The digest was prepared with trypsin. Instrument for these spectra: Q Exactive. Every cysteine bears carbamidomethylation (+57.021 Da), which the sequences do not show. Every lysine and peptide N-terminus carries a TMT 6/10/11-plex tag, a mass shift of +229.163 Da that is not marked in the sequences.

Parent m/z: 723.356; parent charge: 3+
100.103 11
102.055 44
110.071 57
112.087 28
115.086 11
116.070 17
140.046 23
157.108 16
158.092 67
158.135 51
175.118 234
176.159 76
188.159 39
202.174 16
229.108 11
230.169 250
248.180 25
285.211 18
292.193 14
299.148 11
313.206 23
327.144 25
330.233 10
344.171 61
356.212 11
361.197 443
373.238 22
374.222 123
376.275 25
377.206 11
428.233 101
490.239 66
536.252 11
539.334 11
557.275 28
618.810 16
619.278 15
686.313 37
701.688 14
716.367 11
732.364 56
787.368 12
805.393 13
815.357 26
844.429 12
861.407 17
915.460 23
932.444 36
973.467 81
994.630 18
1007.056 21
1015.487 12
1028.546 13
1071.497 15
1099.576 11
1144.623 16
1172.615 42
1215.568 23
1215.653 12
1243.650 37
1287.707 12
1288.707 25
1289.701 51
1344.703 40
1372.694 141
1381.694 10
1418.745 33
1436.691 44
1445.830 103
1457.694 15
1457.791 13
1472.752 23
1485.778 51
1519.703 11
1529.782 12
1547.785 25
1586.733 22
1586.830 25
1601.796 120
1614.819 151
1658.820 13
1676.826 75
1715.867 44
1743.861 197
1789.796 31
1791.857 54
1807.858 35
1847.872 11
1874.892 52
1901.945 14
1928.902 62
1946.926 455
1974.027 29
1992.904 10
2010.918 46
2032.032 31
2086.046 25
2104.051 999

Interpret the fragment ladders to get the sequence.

Precursor m/z 723.356, charge 3+, neutral mass 2167.046 Da.

The y ions, taken from the C-terminus, build up from water plus a proton (19.018):
y1 175.118: +156.100 = R
y2 361.197: +186.079 = W
y3 490.239: +129.042 = E
y4 619.278: +129.039 = E
y5 732.364: +113.086 = L/I
y6 861.407: +129.043 = E
y7 932.444: +71.037 = A
y8 1289.701: +357.257 = K(+229.16)
y9 1418.745: +129.044 = E
y10 1547.785: +129.040 = E
y11 1676.826: +129.041 = E
y12 1791.857: +115.031 = D
Difference between MH+ and the last y ion: 376.20 = M(+15.99) with the terminal +229.16

Start at 1.007 (a proton) and follow the b series from the N-terminus:
b1 377.206: +376.199 = M(+15.99) with the terminal +229.16
b? 1436.691: +1059.485 = unidentified residues
b? 1807.858: +371.167 = unidentified residues
From the last b ion to the whole peptide (MH+, less water): 342.18 = a mass that would fit R + W

The sequence assigned to this spectrum is M(+15.99)DEEEKAEIEEWR, and its computed mass is 2167.051 Da. The ladders do not distinguish L from I.

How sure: very strong, 99%
Assignments: {"102.055": "immonium E", "112.087": "immonium R-NH3", "157.108": "y1-H2O", "158.092": "y1-NH3", "175.118": "y1", "230.169": "tag ion", "344.171": "y2-NH3", "361.197": "y2", "377.206": "b1", "428.233": "b2-CH4SO", "490.239": "y3", "557.275": "b3-CH4SO", "618.810": "b6++", "619.278": "y4", "686.313": "b4-CH4SO", "732.364": "y5", "815.357": "b5-CH4SO", "861.407": "y6", "932.444": "y7", "1172.615": "b6-CH4SO", "1243.650": "b7-CH4SO", "1289.701": "y8", "1372.694": "b8-CH4SO", "1418.745": "y9", "1436.691": "b8", "1485.778": "b9-CH4SO", "1529.782": "y10-H2O", "1547.785": "y10", "1614.819": "b10-CH4SO", "1658.820": "y11-H2O", "1676.826": "y11", "1743.861": "b11-CH4SO", "1791.857": "y12", "1807.858": "b11"}